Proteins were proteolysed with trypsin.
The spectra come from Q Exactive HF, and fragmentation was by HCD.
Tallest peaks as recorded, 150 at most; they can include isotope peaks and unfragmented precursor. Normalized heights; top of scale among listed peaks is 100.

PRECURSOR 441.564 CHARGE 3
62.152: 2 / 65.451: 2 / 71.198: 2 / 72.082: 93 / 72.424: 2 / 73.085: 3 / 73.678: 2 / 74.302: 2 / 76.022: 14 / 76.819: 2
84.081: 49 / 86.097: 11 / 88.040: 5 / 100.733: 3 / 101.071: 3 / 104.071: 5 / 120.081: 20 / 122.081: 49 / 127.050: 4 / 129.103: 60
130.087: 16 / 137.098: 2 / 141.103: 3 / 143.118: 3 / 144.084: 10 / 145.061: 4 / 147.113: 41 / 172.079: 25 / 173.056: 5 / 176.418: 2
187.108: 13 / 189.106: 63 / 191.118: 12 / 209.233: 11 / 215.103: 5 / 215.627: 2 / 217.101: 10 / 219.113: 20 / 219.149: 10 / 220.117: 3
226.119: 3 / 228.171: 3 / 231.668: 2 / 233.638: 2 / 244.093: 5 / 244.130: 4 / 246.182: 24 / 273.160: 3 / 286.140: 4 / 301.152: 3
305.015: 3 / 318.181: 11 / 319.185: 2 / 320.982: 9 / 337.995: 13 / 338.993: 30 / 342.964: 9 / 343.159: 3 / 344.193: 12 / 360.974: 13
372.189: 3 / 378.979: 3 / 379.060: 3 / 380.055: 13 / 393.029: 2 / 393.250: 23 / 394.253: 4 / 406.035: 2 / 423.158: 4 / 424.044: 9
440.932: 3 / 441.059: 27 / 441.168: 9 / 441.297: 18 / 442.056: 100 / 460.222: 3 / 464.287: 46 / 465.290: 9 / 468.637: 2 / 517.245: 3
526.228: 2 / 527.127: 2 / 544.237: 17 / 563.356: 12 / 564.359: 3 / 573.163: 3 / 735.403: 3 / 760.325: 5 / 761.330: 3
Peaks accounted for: 147.113 y1, 246.182 y2, 393.250 y3, 464.287 y4, 563.356 y5, 735.403 y7, 217.101 b2, 460.222 b4, 517.245 b5, 760.325 b8, 129.103 y1-18, 130.087 y1-17, 228.171 y2-18, 76.022 a1, 189.106 a2, 145.061 int DG-28, 173.056 int DG, 187.108 int DV-28, 191.118 int AF-28, 215.103 int DV, 219.113 int AF, 244.093 int DGA, 244.130 int KD, 286.140 int DVA, 301.152 int KDG, 318.181 int VAF, 343.159 int AGDV, 372.189 int KDGA, 72.082 immonium V, 84.081 immonium K-17, 86.097 immonium L/I, 88.040 immonium D, 120.081 immonium F, 73.085 immonium V 13C, 220.117 int AF 13C, 319.185 int VAF 13C, 394.253 y3 13C, 465.290 y4 13C, 564.359 y5 13C, 761.330 b8 13C
Match: CLKDGAGDVAFVK - 99%
PTMs: none
Neutral mass: 1321.670 Da